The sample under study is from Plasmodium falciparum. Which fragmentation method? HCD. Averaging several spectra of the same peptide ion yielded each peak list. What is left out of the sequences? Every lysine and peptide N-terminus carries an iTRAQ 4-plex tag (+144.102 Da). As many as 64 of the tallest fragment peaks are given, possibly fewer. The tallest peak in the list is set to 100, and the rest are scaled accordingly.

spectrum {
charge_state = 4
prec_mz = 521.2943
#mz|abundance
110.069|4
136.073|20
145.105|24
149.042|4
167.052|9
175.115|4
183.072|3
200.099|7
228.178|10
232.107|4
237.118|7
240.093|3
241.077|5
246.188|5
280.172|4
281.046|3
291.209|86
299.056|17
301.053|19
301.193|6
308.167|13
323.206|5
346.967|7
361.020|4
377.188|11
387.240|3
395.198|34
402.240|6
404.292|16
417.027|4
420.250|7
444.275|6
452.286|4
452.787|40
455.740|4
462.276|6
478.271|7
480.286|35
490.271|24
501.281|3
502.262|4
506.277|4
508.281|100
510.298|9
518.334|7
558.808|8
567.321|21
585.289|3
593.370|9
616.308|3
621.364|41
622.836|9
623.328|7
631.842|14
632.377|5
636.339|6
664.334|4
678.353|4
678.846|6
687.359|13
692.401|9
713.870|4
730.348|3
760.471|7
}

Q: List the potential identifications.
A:
1. YSLLAQENDKNNIK - high, 99%

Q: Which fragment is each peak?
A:
y1: 291.209
y2: 404.292
y3: 518.334
y4: 632.377
y5²⁺: 452.787
y6²⁺: 510.298
y7²⁺: 567.321
y8²⁺: 631.842
b1: 308.167
b2: 395.198
b3: 508.281
b4: 621.364
b5: 692.401
y5-NH3²⁺: 444.275
y7-NH3²⁺: 558.808
y8-H2O²⁺: 622.836
y8-NH3²⁺: 623.328
y9-NH3²⁺: 687.359
b2-H2O: 377.188
b3-H2O: 490.271
a1: 280.172
a3: 480.286
a4: 593.370
int(AQ): 200.099
int(KN): 387.240
int(KNN): 501.281
int(NDK): 502.262
int(NDKN): 616.308
Imm-Y: 136.073
whole tag: 145.105

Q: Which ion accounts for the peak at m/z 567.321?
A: You are looking at y7²⁺ at m/z 567.321, which corresponds to the last 7 residues (NDKNNIK), charge 2+.